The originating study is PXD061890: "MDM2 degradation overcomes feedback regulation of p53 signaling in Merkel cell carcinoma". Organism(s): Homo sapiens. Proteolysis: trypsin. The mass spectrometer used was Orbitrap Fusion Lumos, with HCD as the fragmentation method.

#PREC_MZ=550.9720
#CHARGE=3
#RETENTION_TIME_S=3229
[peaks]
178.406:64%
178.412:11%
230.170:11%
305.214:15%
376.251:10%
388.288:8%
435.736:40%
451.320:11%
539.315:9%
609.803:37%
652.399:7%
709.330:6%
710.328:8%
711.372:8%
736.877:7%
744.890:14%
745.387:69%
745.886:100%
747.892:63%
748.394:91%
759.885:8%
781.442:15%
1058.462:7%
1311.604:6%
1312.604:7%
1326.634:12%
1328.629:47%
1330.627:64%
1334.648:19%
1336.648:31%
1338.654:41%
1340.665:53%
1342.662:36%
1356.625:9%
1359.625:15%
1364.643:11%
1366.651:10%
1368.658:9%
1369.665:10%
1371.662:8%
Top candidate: not identified